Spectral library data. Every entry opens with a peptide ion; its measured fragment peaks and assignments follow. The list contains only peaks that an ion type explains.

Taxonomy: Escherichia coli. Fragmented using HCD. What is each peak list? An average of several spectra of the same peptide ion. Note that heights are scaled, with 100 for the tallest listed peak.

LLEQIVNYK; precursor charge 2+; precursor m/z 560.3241
101.072	4	imm(Q)
102.055	6	imm(E)
129.103	20	y_1-18
130.087	9	y_1-17
136.076	16	imm(Y)
147.113	18	y_1
199.181	100	a_2
214.119	10	VN internal
215.139	11	LE-28 internal
227.176	34	b_2
240.098	13	EQ-18 internal
243.134	8	LE internal
258.109	18	EQ internal
310.177	19	y_2
327.203	6	IVN internal
407.193	11	y_3-17
424.219	38	y_3
484.277	5	b_4
506.262	4	y_4-17
523.288	35	y_4
636.373	23	y_5
747.408	11	y_6-17
764.431	17	y_6
875.462	9	y_7-18
893.474	44	y_7
1006.558	12	y_8
Probability correct: 99%